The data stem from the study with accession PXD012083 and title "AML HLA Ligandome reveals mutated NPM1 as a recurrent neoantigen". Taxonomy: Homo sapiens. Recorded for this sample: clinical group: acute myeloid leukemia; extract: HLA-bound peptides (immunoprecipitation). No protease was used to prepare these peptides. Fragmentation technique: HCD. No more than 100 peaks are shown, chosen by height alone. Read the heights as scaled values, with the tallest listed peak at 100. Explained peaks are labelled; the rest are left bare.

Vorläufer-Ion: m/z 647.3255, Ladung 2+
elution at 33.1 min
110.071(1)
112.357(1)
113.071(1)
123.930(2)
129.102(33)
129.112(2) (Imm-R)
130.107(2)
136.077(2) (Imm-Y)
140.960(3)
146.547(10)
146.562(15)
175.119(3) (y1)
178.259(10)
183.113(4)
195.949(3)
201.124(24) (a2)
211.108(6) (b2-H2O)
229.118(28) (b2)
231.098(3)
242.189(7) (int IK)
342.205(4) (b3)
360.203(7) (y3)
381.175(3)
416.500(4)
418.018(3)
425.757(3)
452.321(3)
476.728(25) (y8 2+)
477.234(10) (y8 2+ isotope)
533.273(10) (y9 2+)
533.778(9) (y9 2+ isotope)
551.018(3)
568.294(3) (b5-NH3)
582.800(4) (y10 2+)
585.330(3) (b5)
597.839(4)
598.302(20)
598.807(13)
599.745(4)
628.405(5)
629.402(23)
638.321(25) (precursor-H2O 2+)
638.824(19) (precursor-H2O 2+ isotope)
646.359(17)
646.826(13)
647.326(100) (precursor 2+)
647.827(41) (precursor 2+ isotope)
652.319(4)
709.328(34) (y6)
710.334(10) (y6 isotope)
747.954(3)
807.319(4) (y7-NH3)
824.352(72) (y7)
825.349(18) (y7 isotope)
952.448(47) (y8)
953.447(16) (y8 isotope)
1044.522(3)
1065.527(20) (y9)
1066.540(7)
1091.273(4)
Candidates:
#1 EVIKDGYENAR - 0.99
Calculated mass: 1292.6361 Da; Precursor mass error: +0.3 ppm; Bonds covered: 7 of 10; Protein match: [Pyruvate dehydrogenase (acetyl-transferring)] kinase isozyme 1, mitochondrial (PDK1, Q15118); Observed mass: 1292.636 Da